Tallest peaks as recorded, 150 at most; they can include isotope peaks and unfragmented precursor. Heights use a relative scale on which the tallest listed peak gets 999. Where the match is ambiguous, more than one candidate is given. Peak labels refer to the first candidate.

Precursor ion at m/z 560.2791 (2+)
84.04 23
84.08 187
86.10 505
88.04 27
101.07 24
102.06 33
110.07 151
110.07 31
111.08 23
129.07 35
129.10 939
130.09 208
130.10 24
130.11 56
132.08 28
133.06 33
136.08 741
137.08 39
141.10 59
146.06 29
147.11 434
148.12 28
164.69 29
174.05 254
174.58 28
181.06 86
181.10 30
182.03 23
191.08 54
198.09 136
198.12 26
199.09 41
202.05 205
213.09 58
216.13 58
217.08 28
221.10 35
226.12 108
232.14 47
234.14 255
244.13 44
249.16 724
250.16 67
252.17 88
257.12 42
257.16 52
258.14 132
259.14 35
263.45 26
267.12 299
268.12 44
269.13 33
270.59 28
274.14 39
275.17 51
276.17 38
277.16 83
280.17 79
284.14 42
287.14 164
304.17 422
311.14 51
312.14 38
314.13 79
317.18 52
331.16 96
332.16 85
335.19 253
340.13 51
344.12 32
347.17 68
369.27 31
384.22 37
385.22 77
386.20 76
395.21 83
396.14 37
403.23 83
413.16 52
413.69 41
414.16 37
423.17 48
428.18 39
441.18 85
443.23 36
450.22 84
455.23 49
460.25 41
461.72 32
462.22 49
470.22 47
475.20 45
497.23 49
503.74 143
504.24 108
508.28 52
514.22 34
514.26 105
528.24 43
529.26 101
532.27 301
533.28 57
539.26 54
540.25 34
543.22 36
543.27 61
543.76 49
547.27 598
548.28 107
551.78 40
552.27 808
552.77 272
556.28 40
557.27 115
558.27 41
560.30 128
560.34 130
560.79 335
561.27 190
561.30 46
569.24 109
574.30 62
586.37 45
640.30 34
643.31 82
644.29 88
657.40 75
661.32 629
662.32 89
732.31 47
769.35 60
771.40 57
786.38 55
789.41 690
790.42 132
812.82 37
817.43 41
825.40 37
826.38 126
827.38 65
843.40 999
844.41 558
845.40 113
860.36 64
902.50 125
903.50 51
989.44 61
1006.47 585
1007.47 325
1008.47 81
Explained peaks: none
Best hit: no reliable match

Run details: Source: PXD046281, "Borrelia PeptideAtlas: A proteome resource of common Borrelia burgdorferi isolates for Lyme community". The sample material stems from Borreliella burgdorferi. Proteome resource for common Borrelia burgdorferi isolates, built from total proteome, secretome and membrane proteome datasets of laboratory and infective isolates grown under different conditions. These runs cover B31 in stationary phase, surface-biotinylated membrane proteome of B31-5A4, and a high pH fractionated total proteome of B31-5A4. The sample: run type: fraction series; strain: B31-5A4; extract: total proteome, high pH reversed-phase fractionation; fraction: fraction 3.